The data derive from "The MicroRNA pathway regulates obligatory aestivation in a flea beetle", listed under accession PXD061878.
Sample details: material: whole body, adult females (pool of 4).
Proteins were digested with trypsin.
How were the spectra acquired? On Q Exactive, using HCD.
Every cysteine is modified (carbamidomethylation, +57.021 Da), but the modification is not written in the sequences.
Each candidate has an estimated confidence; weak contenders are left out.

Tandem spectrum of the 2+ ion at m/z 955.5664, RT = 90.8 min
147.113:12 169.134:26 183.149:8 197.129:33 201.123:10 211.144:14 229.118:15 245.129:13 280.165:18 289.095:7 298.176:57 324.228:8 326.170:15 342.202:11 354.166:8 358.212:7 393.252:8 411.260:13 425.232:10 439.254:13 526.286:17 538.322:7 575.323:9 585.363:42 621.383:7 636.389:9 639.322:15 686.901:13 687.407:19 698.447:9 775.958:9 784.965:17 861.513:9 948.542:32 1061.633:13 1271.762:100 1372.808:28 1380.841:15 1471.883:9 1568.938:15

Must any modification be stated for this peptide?
No modifications to list.

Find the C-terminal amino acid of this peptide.
K, that is, lysine.

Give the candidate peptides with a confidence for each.
LDLPVTPLISYLPDIIK (confidence 0.99)

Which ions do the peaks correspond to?
1271.762 [y11+], 298.176 [internal PVT], 585.363 [y5+], 197.129 [internal PV], 948.542 [y8+], 1372.808 [y12+], 169.134 [internal PV-CO], 687.407 [internal PLISYL], 280.165 [internal PVT-H2O], 784.965 [y14++], 229.118 [b2+], 1568.938 [y14+], 326.170 [internal DLP], 211.144 [internal LP], 411.260 [a4+], 439.254 [b4+], 1061.633 [y9+], 686.901 [y12++], 147.113 [y1+], 342.202 [b3+], 201.123 [a2+], 636.389 [y11++], 775.958 [y14-H2O++], 1471.883 [y13+], 698.447 [y6+], 861.513 [y7+], 324.228 [internal PLI], 183.149 [internal LP-CO], 538.322 [b5+]

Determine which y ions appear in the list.
y1, y5, y6, y7, y8, y9, y11, y12, y13 and y14.

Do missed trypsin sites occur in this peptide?
It has none.